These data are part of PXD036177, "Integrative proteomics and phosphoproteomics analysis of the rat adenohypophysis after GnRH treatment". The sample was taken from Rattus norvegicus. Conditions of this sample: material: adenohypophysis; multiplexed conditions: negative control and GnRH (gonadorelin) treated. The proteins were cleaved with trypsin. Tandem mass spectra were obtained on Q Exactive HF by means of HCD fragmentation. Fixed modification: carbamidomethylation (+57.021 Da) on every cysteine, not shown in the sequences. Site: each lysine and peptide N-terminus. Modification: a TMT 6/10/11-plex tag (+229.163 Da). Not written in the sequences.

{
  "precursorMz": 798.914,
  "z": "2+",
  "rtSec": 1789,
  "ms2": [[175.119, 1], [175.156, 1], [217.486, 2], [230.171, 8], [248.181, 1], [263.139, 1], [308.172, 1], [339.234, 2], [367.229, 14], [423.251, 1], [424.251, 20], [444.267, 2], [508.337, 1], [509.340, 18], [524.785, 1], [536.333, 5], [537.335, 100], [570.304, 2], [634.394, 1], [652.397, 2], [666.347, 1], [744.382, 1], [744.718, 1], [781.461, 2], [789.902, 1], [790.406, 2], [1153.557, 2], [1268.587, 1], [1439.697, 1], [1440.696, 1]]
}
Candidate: VDSIQFSNTSNR 0.90
Share of listed intensity explained: 9%; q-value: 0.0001; Species: Rattus norvegicus; Order taken from the database: S3-N11
What each peak is:
y1 175.119
intact tag 230.171
b2 444.267
precursor-H2O²⁺ 789.902
precursor-NH3²⁺ 790.406
y10 1153.557
y11 1268.587